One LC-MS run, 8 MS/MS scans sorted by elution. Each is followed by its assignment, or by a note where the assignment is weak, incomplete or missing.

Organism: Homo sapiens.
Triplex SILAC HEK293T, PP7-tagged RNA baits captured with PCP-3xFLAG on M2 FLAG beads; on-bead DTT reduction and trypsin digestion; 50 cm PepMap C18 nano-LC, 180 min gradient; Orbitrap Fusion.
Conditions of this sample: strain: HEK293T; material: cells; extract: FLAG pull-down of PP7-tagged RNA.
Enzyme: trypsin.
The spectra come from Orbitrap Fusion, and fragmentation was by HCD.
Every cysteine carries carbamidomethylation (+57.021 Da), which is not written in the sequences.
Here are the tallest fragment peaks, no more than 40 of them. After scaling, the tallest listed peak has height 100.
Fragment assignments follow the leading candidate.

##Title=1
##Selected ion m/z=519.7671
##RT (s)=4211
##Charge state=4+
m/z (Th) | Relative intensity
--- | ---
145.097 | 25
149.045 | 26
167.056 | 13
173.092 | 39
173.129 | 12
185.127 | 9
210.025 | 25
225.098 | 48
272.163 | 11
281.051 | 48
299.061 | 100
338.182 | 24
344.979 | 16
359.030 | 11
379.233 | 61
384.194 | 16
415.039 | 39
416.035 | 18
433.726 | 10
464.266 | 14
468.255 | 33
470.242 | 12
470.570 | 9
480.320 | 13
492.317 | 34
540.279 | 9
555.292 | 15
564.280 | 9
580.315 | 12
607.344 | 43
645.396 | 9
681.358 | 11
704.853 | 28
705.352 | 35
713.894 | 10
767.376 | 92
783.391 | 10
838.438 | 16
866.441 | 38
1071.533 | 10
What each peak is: 468.255 (y(4)); 555.292 (y(5) +S); 783.391 (y(7) +DL); 225.098 (b(2) +SH); 338.182 (b(3) +I); 580.315 (b(5) +LE); 540.279 (b(9)++); 704.853 (b(12)++ +TLD); 470.242 (b(12)+++); 705.352 (b(12)++ iso1)
First choice: SHILEQHPHTLDLSPSEK(+8)
Match confidence: 75%

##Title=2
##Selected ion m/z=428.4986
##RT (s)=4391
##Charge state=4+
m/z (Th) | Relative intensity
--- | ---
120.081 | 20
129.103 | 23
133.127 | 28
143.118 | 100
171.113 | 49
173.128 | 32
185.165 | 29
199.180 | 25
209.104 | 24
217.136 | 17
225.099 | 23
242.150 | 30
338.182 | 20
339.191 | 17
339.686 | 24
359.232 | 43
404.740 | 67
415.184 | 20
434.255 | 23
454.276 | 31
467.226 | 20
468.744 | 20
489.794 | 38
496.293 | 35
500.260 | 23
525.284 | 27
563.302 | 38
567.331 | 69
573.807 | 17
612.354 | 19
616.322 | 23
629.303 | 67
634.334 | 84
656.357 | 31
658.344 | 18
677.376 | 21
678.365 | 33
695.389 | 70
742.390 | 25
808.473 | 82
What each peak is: 359.232 (y(3) +HAK(+4)); 496.293 (y(4) +H); 567.331 (y(5) +A); 695.389 (y(6) +Q); 808.473 (y(7) +L); 404.740 (y(7)++); 454.276 (y(8)++ +V); 489.794 (y(9)++ +A); 434.255 (b(4)); 563.302 (b(5) +E); 634.334 (b(6) +A); 133.127 (y(1)-H2O); 678.365 (y(6)-NH3); 339.686 (y(6)-NH3++); 616.322 (b(6)-H2O); 143.118 (int(AV-CO)); 171.113 (int(AV)); 209.104 (int(AH)); 242.150 (int(LQ)); 415.184 (int(VDEA))
First choice: SK(+4)VDEAVAVLQAHHAK(+4)
Match confidence: 99%
Order not shown by the fragments: S1-D4, H14-K16

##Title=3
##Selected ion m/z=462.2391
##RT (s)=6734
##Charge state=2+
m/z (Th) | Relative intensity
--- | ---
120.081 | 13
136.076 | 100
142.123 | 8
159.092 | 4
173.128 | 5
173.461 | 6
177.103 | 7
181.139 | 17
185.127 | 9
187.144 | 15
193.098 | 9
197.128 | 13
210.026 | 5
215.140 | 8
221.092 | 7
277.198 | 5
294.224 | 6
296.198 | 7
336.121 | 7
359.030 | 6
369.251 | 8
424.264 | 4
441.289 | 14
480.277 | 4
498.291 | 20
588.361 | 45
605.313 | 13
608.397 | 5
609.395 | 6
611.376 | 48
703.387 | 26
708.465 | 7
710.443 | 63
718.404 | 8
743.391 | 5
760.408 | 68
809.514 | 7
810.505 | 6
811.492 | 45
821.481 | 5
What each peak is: 181.139 (y(1) +R(+6)); 294.224 (y(2) +I); 441.289 (y(3) +F); 588.361 (y(4) +F); 703.387 (y(5) +D); 760.408 (y(6) +G); 221.092 (b(2) +YG); 336.121 (b(3) +D); 277.198 (y(2)-NH3); 424.264 (y(3)-NH3); 193.098 (a(2)); 120.081 (F immonium); 136.076 (Y immonium)
First choice: YGDFFIR(+6)
Match confidence: 99%
Order not shown by the fragments: none

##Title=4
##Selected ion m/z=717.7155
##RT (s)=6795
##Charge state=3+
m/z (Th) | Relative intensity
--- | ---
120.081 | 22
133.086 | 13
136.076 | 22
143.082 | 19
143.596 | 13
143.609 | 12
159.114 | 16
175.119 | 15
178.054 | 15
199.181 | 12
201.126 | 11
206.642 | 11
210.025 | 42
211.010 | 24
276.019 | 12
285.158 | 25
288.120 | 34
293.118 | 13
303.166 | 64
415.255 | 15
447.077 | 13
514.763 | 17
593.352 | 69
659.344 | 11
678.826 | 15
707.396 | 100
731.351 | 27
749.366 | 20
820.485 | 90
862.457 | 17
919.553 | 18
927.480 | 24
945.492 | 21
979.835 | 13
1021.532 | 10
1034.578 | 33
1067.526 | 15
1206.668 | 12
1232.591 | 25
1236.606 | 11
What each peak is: 593.352 (y(5)); 707.396 (y(6) +N); 820.485 (y(7) +I); 919.553 (y(8) +V); 1034.578 (y(9) +D); 1206.668 (y(11) +TA); 749.366 (b(7)); 945.492 (b(9) +PV); 1232.591 (b(12) +TAD); 731.351 (b(7)-H2O); 927.480 (b(9)-H2O); 514.763 (b(10)-H2O++); 201.126 (int(VT)); 288.120 (int(TAD))
First choice: EAGTK(+4)EEPVTADVINPMALR(+6)
Match confidence: 90%
Order not shown by the fragments: E1-E7, P8-V9, T10-A11, P16-R20

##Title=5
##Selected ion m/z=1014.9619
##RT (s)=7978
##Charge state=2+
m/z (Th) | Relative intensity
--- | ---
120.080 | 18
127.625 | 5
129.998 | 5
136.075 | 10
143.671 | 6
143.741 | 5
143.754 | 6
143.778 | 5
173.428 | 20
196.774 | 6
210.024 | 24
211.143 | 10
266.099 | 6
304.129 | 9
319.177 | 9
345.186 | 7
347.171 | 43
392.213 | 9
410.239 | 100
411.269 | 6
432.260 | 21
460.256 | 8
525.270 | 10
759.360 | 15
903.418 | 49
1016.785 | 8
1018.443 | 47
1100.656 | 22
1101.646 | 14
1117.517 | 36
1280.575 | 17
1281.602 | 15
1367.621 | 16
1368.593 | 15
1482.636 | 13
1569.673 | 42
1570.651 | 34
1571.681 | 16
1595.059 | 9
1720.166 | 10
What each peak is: 410.239 (y(3) +PQR(+10)); 525.270 (y(4) +D); 759.360 (y(6) +SF); 903.418 (y(8) +GS); 1018.443 (y(9) +D); 1117.517 (y(10) +V); 1280.575 (y(11) +Y); 1367.621 (y(12) +S); 1482.636 (y(13) +D); 1569.673 (y(14) +S); 347.171 (b(4)); 460.256 (b(5) +I); 319.177 (a(4)); 432.260 (a(5)); 120.080 (F immonium); 136.075 (Y immonium)
First choice: AAFGISDSYVDGSSFDPQR(+10)
Match confidence: 99%
Order not shown by the fragments: A1-G4, G12-S13, S14-F15, P17-R19

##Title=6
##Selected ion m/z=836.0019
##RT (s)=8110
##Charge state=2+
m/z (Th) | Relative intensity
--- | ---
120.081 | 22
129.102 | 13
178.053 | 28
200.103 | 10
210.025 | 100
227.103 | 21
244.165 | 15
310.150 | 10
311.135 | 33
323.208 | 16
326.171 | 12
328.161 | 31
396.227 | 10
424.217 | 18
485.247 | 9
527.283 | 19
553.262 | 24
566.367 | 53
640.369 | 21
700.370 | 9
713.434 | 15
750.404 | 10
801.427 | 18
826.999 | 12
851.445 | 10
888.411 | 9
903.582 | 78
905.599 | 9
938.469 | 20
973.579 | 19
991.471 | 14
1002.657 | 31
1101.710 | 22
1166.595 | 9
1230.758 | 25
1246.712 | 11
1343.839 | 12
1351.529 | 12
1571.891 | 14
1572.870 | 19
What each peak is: 903.582 (y(9)); 1002.657 (y(10) +V); 1101.710 (y(11) +V); 1230.758 (y(12) +E); 1343.839 (y(13) +I); 200.103 (b(2) +QA); 328.161 (b(3) +Q); 310.150 (b(3)-H2O); 311.135 (b(3)-NH3); 424.217 (b(4)-NH3); 553.262 (b(5)-NH3); 750.404 (b(7)-H2O); 826.999 (precursor-H2O++); 527.283 (int(PSASAL))
First choice: QAQIEVVPSASALIIK(+4)
Match confidence: 90%
Order not shown by the fragments: Q1-A2, P8-K16

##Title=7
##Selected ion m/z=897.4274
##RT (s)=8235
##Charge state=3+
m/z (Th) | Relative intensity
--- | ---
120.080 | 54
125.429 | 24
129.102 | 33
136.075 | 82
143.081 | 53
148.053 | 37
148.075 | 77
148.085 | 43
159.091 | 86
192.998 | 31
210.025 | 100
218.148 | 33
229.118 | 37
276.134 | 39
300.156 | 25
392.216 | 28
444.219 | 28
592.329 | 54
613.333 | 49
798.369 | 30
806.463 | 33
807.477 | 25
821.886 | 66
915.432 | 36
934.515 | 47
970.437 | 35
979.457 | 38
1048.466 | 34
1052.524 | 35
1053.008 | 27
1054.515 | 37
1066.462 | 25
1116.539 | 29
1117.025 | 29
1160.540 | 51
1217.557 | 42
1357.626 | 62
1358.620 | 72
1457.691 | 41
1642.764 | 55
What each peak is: 218.148 (y(2) +AK); 1054.515 (y(9)); 1357.626 (y(12) +STD); 1642.764 (y(14) +WV); 821.886 (y(14)++); 979.457 (y(17)++ +Q(deam)SV); 1117.025 (y(20)++ +GAF); 1160.540 (y(21)++ +S); 143.081 (b(2) +AA); 129.102 (y(1)-H2O); 1217.557 (b(12)-NH3); 276.134 (int(GAF)); 300.156 (int(ALD)); 120.080 (F immonium); 159.091 (W immonium); 1358.620 (y(12) iso1)
First choice: AALDSGAFQ(deam)SVWVSTDHDEIENVAK
Match confidence: 55%
Could also be: AALDSGAFQSVWVSTDHDEIENVAK via the M+1 peak [10%]

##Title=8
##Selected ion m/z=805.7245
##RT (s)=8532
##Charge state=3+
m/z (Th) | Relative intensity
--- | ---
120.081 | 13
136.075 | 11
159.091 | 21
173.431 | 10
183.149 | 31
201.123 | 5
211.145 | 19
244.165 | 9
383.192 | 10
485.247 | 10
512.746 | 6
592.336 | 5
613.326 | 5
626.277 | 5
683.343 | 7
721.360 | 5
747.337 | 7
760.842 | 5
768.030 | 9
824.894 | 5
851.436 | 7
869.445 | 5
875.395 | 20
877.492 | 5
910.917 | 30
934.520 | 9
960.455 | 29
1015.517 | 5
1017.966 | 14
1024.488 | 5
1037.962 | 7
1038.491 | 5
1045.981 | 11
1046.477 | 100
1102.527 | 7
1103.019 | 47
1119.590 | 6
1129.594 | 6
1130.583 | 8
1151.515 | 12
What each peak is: 747.337 (y(6)); 1024.488 (y(8) +R(+6)D); 512.746 (y(8)++); 760.842 (y(12)++); 875.395 (y(14)++ +TQ); 910.917 (y(15)++ +A); 960.455 (y(16)++ +V); 1017.966 (y(17)++ +D); 1046.477 (y(18)++ +G); 1103.019 (y(19)++ +I); 768.030 (y(20)+++ +P); 211.145 (b(2) +LP); 1037.962 (y(18)-NH3++); 183.149 (a(2)); 383.192 (int(PIGD)); 120.081 (F immonium); 136.075 (Y immonium)
First choice: LPIGDVATQYFADR(+6)DMFCAGR(+6)
Match confidence: 90%
Order not shown by the fragments: T8-Q9, Y10-D13, R14-D15, M16-R21